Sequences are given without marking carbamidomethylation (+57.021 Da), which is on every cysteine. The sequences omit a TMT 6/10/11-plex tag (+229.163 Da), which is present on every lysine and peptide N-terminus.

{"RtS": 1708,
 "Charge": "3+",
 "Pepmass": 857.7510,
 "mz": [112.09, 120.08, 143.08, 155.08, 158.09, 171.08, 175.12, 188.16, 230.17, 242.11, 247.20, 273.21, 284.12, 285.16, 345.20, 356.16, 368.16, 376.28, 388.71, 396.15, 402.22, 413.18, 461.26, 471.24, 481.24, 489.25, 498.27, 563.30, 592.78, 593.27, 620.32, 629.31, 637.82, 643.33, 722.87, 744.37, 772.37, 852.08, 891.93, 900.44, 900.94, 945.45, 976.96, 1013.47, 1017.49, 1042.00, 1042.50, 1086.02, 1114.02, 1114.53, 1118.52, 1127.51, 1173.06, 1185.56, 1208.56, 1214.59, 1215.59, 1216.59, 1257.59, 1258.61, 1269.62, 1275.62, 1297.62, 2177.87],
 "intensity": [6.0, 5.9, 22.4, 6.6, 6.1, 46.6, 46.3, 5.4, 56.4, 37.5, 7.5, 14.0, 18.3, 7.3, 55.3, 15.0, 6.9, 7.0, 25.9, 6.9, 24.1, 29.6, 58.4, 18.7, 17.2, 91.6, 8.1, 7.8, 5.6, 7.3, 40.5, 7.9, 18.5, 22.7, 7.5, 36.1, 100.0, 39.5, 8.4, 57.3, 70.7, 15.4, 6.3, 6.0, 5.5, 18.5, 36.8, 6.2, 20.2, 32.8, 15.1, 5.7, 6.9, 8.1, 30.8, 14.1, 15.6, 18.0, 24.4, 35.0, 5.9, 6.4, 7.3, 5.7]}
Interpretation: DGSPGEP[Oxidation]GANGLP[Oxidation]GAAGERGPSGFR
Chance of being right: 70%
Lower-ranked matches: n/a
Observed mass: 2570.231 Da
Peak annotations: {"112.09": "imm(R-17)", "120.08": "imm(F)", "143.08": "AA internal", "155.08": "PG internal", "158.09": "y1-17", "171.08": "P[Oxidation]G internal", "175.12": "y1", "230.17": "intact tag", "242.11": "GSP internal", "284.12": "PGE internal", "285.16": "NGL internal", "345.20": "b1", "356.16": "P[Oxidation]GAN internal", "388.71": "y7^2+", "402.22": "b2", "413.18": "P[Oxidation]GANG internal", "461.26": "a3", "471.24": "b3-18", "489.25": "b3", "563.30": "y5", "620.32": "y6", "629.31": "y13-17^2+", "637.82": "y13^2+", "643.33": "b5", "722.87": "y15^2+", "744.37": "a6", "772.37": "b6", "852.08": "precursor-17^3+", "891.93": "y19-17^2+", "900.44": "y19^2+", "900.94": "y19^2+ M+1", "945.45": "y9-17", "1013.47": "b9", "1042.00": "y22^2+", "1042.50": "y22^2+ M+1", "1114.02": "y24^2+", "1114.53": "y24^2+ M+1", "1127.51": "b10", "1257.59": "y13-17", "1258.61": "y13-17 M+1", "1297.62": "b12"}

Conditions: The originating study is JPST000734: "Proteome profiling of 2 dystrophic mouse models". The sample was taken from Mus musculus. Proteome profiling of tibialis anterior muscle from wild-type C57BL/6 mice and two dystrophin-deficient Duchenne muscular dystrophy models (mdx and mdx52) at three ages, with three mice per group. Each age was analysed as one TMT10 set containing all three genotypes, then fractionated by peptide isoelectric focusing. Sample details: strain: C57BL/6 background; material: tibialis anterior muscle; health: mixed: healthy and Duchenne muscular dystrophy models; time: 80 weeks of age; multiplexed genotypes: wild type, mdx, mdx52 (3 mice each); fraction: IEF fraction 53. enzyme=trypsin. Instrument and fragmentation method: Q Exactive, HCD.